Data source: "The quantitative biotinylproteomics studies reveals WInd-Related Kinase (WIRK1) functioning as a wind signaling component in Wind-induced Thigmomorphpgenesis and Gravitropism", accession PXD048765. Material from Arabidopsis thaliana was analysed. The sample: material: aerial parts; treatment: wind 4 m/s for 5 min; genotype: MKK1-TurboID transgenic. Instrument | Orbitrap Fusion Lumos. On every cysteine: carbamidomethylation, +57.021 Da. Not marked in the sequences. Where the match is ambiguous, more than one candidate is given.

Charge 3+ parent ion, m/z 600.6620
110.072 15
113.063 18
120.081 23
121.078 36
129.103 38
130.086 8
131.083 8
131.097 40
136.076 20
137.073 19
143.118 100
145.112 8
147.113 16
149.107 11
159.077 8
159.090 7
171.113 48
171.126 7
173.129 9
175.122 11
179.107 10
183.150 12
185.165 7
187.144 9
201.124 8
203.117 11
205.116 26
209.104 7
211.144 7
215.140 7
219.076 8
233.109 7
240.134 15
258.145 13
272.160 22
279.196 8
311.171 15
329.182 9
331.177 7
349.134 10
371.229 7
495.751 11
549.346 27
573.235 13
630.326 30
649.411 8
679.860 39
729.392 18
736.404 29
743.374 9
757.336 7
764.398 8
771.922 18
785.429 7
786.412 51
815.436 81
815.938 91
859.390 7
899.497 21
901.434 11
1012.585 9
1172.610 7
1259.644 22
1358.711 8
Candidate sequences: {"AVSAIVSCLLGPERAEK": "99%"}
PTMs: only the fixed ones | Theoretical neutral mass: 1798.9611 Da | Error: +1.7 ppm | Share of listed intensity explained: 61% | Observed mass: 1798.964 Da | Order taken from the database: A1-V2, P12-E16
Assignments: 143.12: a2; 815.94: y15^2 13C; 815.44: y15^2; 786.41: y7; 171.11: b2; 679.86: y12^2; 129.10: y1-H2O; 630.33: y11^2; 736.40: y13^2; 272.16: int(SAI); 1259.64: y11; 899.50: y8; 771.92: y14^2; 729.39: y6; 147.11: y1; 240.13: b3-H2O; 311.17: b4-H2O; 258.15: b3; 1012.59: y9; 329.18: b4; 130.09: y1-NH3; 159.08: int(SA); 131.08: int(SA-CO); 1358.71: y12; 371.23: int(VSAI); 1172.61: y10